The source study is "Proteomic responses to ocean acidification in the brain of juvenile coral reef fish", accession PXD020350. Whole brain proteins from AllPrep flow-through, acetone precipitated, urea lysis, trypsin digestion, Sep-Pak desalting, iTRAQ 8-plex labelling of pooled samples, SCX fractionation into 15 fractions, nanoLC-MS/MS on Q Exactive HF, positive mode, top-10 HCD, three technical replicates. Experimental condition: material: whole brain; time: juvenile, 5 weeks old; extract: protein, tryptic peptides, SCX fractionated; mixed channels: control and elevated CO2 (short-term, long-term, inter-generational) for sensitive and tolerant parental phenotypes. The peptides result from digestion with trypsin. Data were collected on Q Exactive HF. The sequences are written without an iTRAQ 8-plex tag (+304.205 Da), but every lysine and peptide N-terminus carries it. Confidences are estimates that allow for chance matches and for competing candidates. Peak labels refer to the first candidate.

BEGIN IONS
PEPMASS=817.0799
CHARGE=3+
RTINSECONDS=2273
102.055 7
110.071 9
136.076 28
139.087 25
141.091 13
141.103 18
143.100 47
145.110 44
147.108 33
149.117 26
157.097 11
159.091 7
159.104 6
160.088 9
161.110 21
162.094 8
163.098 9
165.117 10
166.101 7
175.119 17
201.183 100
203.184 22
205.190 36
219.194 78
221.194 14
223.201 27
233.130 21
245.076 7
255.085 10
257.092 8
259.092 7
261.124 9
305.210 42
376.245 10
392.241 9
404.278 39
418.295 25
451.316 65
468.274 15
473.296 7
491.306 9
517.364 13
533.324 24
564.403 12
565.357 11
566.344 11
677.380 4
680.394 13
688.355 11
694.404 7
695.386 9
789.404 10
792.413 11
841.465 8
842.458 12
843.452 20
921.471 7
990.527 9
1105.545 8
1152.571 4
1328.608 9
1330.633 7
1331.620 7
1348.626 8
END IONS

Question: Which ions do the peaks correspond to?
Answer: 451.316 is y1, 565.357 is y2, 694.404 is y3, 841.465 is y4, 418.295 is b1, 533.324 is b2, 680.394 is b3, 843.452 is b4, 990.527 is b5, 1105.545 is b6, 1348.626 is b8, 677.380 is y3-NH3, 1330.633 is b8-H2O, 1331.620 is b8-NH3, 102.055 is Imm-E, 136.076 is Imm-Y, 305.210 is intact tag

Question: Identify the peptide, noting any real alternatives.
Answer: IDFYFDENPYFENK (almost certain)

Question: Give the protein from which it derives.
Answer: SET nuclear proto-oncogene b (A0A3Q1GF54), residues 123 to 136; it is shared, with other genes numbering 2.

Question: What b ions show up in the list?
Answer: b1, b2, b3, b4, b5, b6 and b8.

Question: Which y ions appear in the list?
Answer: y1, y2, y3 and y4.

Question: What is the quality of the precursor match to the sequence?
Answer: Error +3.3 ppm vs. calculated m/z 817.0772.